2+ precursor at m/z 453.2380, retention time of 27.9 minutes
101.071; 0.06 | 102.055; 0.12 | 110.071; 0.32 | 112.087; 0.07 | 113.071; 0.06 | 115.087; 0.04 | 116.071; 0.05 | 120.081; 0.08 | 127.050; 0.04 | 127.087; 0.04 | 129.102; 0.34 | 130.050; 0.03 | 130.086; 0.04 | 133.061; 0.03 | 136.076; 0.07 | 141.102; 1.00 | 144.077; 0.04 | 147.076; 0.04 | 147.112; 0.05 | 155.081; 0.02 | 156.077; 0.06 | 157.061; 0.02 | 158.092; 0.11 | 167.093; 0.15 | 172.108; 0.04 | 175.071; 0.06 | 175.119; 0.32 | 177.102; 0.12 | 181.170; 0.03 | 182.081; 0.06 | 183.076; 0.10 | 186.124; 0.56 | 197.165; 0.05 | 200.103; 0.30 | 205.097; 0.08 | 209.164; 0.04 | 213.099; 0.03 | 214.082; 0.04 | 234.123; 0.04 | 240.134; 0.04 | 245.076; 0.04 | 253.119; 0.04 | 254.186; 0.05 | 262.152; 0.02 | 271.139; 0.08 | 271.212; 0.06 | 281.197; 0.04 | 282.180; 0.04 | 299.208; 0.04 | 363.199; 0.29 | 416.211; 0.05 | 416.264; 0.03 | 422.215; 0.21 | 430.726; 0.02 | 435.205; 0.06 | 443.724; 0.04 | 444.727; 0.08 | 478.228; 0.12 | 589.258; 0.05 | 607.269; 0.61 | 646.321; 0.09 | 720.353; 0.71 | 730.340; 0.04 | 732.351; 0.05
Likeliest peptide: (cam)-KLEDSTR
Confidence: moderate, 80%
Other contenders: K(cam)LEDSTR (very low, 5%)
The site of the modification is ambiguous.
From protein: Desmoplakin (DSP, P15924)
Protein positions: 1916-1922
Taxon: Homo sapiens
Annotated peaks (first sequence): {"720.353": "y6+", "607.269": "y5+", "186.124": "b1+", "175.119": "y1+", "363.199": "y3+", "102.055": "imm E", "478.228": "y4+", "158.092": "y1-NH3+", "444.727": "prec-NH3++", "112.087": "imm R-NH3", "271.212": "a2+", "589.258": "y5-H2O+", "299.208": "b2+", "281.197": "b2-H2O+", "282.180": "b2-NH3+"}

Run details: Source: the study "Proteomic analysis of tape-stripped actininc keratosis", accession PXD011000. Organism: Homo sapiens. Sample details: material: skin stratum corneum (tape strip); clinical group: normal skin. The protease here was trypsin. The instrument was Q Exactive, and the fragmentation method was HCD.